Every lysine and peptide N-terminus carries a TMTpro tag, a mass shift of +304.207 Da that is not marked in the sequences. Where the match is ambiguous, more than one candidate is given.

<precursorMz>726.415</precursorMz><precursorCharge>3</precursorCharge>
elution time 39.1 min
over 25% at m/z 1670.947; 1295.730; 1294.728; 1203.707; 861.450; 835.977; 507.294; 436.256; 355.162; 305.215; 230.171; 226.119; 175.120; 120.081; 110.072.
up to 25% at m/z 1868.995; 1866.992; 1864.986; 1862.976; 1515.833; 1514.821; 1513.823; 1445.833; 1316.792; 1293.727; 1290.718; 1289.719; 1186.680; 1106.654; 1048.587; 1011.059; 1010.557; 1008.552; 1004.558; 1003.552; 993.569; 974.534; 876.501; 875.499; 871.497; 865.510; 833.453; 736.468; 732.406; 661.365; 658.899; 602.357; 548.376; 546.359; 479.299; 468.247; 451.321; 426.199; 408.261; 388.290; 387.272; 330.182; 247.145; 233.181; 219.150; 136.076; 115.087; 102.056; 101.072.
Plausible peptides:
1) MAPQELPLQEKER: firm
Theoretical neutral mass: 2176.2171 Da
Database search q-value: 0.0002
Protein's organism: Mus musculus
Peak identities:
- y1, 175.12
- y3, 736.47
- y4, 865.51
- y5, 993.57
- y6, 1106.65
- y7, 1203.71
- y7^2, 602.36
- y8, 1316.79
- y8^2, 658.90
- y9, 1445.83
- y11, 1670.95
- y11^2, 835.98
- y12^2, 871.50
- b1, 436.26
- b2, 507.29
- b4, 732.41
- b5, 861.45
- b6, 974.53
- y7-17, 1186.68
- b9-18, 1294.73
- a1, 408.26
- a2, 479.30
- a5, 833.45
- int(PQ), 226.12
- int(PQE), 355.16
- int(APQE), 426.20
- int(PQEL), 468.25
- immonium Q, 101.07
- immonium E, 102.06
- cleaved tag, 305.22
- b9-18 M+1, 1295.73

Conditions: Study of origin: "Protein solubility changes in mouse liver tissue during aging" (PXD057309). Species sampled: Mus musculus. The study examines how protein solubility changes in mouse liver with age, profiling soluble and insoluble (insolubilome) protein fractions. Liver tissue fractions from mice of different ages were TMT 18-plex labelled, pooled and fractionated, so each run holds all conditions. Liver fractions run on short gels, in-gel trypsin digestion, TMT 18-plex labelling, pooled, basic pH reverse-phase offline fractionation, nano C18 acidic LC-MS/MS (90 min) in data-dependent HCD mode. Sample details: run type: fraction series; material: liver; fraction: 40. Digested with trypsin. Instrument and fragmentation method: Orbitrap Exploris 480, HCD.